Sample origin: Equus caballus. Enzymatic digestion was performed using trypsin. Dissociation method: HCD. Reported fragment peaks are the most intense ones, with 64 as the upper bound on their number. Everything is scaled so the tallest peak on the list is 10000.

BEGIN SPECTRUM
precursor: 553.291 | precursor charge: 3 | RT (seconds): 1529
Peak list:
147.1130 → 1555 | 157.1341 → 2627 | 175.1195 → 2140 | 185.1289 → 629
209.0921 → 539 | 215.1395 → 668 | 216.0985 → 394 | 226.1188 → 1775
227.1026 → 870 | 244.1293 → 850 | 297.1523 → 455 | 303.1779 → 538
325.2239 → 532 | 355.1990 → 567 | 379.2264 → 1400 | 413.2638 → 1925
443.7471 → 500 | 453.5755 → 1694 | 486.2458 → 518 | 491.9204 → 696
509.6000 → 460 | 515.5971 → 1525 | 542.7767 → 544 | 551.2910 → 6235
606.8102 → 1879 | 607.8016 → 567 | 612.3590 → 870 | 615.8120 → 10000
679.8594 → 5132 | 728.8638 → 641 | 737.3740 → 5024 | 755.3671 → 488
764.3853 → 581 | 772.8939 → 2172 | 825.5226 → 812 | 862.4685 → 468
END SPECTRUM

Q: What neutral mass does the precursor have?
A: 1656.851 Da, where the mass equals 3 times (m/z − 1.00728).

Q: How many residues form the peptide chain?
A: 14 amino acid residues.

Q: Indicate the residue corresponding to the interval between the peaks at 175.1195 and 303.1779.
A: Spacing 128.0584 -> glutamine (Q), residue mass 128.0586.

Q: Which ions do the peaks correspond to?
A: {"175.12": "y1 +R", "303.18": "y2 +Q", "379.23": "y6 2+", "443.75": "y7 2+ +E", "551.29": "y9 2+ +SQ", "615.81": "y10 2+ +E", "679.86": "y11 2+ +K", "453.58": "y11 3+", "737.37": "y12 2+ +D", "491.92": "y12 3+", "772.89": "y13 2+ +A", "515.60": "y13 3+", "185.13": "b2 +LA", "612.36": "y5-NH3", "542.78": "y9-NH3 2+", "606.81": "y10-H2O 2+", "728.86": "y12-NH3 2+", "764.39": "y13-NH3 2+", "157.13": "a2", "216.10": "internal SQ", "244.13": "internal DK"}

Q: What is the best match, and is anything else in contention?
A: LADKESQEQGLRQR
Confidence in the match: firm